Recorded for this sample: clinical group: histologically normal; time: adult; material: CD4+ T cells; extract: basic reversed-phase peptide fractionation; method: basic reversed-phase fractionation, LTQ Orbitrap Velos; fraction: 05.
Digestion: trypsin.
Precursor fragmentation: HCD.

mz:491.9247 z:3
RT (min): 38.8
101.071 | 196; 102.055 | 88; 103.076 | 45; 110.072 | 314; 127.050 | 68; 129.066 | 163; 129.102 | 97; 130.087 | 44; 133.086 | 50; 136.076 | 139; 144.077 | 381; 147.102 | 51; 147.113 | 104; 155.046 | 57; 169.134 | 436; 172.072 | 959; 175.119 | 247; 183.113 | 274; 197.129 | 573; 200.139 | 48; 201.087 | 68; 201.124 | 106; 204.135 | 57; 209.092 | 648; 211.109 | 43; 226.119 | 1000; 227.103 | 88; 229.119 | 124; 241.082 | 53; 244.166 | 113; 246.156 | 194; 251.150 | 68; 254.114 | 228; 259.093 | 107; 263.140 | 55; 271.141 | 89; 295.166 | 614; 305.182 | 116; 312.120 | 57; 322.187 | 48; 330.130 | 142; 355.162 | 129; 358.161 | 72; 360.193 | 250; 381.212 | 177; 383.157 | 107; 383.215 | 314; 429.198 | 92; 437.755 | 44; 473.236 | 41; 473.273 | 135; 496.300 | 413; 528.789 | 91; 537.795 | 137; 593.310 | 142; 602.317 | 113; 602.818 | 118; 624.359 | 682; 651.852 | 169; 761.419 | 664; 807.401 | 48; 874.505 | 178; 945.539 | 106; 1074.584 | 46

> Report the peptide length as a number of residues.
It contains 12 residues.

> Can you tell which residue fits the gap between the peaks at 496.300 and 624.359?
The residue mass of glutamine (Q) is 128.059, which matches the gap of 128.059.

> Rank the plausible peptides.
- (+43.01)-QVEEALHQLHAR	very high

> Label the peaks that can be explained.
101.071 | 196 Q immonium; 102.055 | 88 E immonium; 103.076 | 45 n/a; 110.072 | 314 H immonium; 127.050 | 68 n/a; 129.066 | 163 n/a; 129.102 | 97 n/a; 130.087 | 44 n/a; 133.086 | 50 n/a; 136.076 | 139 n/a; 144.077 | 381 a1; 147.102 | 51 n/a; 147.113 | 104 n/a; 155.046 | 57 n/a; 169.134 | 436 n/a; 172.072 | 959 b1; 175.119 | 247 y1; 183.113 | 274 n/a; 197.129 | 573 n/a; 200.139 | 48 n/a; 201.087 | 68 int(EA); 201.124 | 106 int(VE-CO); 204.135 | 57 n/a; 209.092 | 648 n/a; 211.109 | 43 int(VE-H2O); 226.119 | 1000 n/a; 227.103 | 88 n/a; 229.119 | 124 int(VE); 241.082 | 53 int(EE-H2O); 244.166 | 113 n/a; 246.156 | 194 y2; 251.150 | 68 int(LH); 254.114 | 228 b2-NH3; 259.093 | 107 int(EE); 263.140 | 55 n/a; 271.141 | 89 b2; 295.166 | 614 n/a; 305.182 | 116 n/a; 312.120 | 57 int(EEA-H2O); 322.187 | 48 int(ALH); 330.130 | 142 int(EEA); 355.162 | 129 n/a; 358.161 | 72 int(VEE); 360.193 | 250 n/a; 381.212 | 177 y6++; 383.157 | 107 b3-NH3; 383.215 | 314 y3; 429.198 | 92 int(VEEA); 437.755 | 44 y7++; 473.236 | 41 n/a; 473.273 | 135 y8++; 496.300 | 413 y4; 528.789 | 91 y9-H2O++; 537.795 | 137 y9++; 593.310 | 142 y10-H2O++; 602.317 | 113 y10++; 602.818 | 118 y10++ 13C; 624.359 | 682 y5; 651.852 | 169 y11++; 761.419 | 664 y6; 807.401 | 48 n/a; 874.505 | 178 y7; 945.539 | 106 y8; 1074.584 | 46 y9

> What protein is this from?
26S proteasome non-ATPase regulatory subunit 9 (PSMD9, O00233), residues 92 to 103.

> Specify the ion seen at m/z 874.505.
m/z 874.505 = y7; the last 7 residues (LHQLHAR), charge 1+.

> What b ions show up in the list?
b1 and b2.

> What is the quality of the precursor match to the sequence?
With a calculated m/z of 491.9234, the error comes to +2.6 ppm.